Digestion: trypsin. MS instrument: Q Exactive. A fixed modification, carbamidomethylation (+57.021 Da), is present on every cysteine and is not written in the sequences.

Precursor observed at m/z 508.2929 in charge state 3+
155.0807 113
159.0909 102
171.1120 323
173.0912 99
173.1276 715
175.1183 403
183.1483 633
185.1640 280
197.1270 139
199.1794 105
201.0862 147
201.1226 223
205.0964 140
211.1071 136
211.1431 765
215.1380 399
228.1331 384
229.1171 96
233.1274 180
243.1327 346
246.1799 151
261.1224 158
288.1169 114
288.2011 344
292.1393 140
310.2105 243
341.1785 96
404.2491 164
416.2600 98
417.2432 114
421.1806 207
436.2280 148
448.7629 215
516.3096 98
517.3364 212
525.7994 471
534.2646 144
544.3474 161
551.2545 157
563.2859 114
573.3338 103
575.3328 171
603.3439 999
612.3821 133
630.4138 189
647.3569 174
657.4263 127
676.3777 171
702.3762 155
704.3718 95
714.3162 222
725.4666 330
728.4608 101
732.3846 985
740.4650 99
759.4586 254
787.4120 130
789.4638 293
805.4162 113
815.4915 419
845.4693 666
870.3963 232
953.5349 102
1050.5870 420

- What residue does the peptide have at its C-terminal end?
  Lysine, written K.

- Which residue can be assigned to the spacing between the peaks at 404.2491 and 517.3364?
  Gap 113.0873: leucine or isoleucine (L/I), residue mass 113.0841.

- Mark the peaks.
  - a2, 233.1274
- y2, 246.1799
- b2, 261.1224
- y4, 404.2491
- y8++, 448.7629
- y5, 517.3364
- y10++, 525.7994
- y11++, 575.3328
- y6, 630.4138
- y7, 759.4586
- y9, 953.5349
- y10, 1050.5870

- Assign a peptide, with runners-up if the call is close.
  YPLVPGHEIIGTVK
Posterior probability: 0.99
Other candidates: none close

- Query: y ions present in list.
  y2, y4, y5, y6, y7, y8, y9, y10 and y11.